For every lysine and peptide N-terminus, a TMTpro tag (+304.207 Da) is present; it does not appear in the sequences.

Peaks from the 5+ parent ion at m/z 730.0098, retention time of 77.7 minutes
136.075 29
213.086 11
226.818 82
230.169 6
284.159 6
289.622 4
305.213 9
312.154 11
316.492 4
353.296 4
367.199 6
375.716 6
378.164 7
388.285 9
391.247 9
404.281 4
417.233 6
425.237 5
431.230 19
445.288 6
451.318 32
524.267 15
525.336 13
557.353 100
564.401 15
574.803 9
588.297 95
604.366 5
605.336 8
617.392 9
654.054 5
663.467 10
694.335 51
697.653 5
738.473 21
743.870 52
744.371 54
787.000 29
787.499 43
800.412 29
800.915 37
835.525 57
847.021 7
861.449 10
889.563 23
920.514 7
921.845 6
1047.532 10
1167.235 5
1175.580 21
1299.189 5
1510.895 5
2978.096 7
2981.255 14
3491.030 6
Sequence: YHQQWQPDVLYVDPPGPKPEVLK
Estimated probability: 99%
Alternative assignments: -
Elemental formula: C153[13C]21H264N34[15N]6O44; Calculated mass: 3645.0177 Da; Precursor mass error: -1.4 ppm; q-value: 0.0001; From protein: Glutathione hydrolase proenzyme (ggt, Q6MHR2); Protein's organism: Bdellovibrio bacteriovorus; Residues whose order the peaks leave open: Y1-H2, P7-D8, Y11-D13, G16-K18, P19-E20
Fragment ions: 451.32 -> y1+ +K, 564.40 -> y2+ +L, 663.47 -> y3+ +V, 889.56 -> y5+ +PE, 445.29 -> y5++, 738.47 -> y8++ +GPK, 787.00 -> y9++ +P, 835.53 -> y10++ +P, 557.35 -> y10+++, 605.34 -> b2+ +YH, 367.20 -> b3++ +Q, 861.45 -> b4+ +Q, 431.23 -> b4++, 1047.53 -> b5+ +W, 524.27 -> b5++, 1175.58 -> b6+ +Q, 588.30 -> b6++, 694.34 -> b8++ +PD, 743.87 -> b9++ +V, 800.41 -> b10++ +L, 213.09 -> int PD, 312.15 -> int PDV, 378.16 -> int YVD, 425.24 -> int PDVL, 136.08 -> immonium Y, 305.21 -> intact tag, 744.37 -> b9++ isotope, 787.50 -> y9++ isotope, 800.92 -> b10++ isotope

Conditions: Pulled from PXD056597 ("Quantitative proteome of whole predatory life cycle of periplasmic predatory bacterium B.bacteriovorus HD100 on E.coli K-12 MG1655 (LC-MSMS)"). Origin (species): Bdellovibrio bacteriovorus HD100. Enzyme used for proteolysis: trypsin. Instrument for these spectra: Orbitrap Fusion Lumos.